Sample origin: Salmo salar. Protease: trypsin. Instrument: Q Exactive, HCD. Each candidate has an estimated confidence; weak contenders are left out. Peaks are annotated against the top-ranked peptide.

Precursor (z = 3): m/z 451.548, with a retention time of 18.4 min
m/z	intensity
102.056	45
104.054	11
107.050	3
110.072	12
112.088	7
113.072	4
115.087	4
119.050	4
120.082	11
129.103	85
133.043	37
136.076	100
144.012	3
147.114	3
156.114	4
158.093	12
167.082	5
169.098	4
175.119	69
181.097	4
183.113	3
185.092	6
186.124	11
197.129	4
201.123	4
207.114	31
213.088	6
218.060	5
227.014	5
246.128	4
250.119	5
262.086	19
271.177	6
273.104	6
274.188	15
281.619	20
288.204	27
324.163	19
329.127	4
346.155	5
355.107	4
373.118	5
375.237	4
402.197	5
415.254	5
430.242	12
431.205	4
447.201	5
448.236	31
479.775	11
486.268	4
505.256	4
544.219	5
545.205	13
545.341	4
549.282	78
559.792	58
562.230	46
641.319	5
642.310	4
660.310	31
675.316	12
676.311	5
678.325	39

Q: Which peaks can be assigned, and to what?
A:
175.119 y1+ +R
288.204 y2+ +L
448.236 y3+ +C(cam)
549.282 y4+ +T
678.325 y5+ +E
218.060 b2+ +C(cam)G
346.155 b3+ +K
447.201 b4+ +T
562.230 b5+ +D
281.619 b5++
675.316 b6+ +I
158.093 y1-NH3+
271.177 y2-NH3+
431.205 y3-NH3+
660.310 y5-H2O+
329.127 b3-NH3+
544.219 b5-H2O+
545.205 b5-NH3+
273.104 b5-NH3++
133.043 a1+
186.124 internal GK
262.086 internal TC(cam)
402.197 internal GKTD
102.056 Imm-E
112.088 Imm-R-NH3

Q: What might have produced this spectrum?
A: C(cam)GKTDIETC(cam)LR [0.99]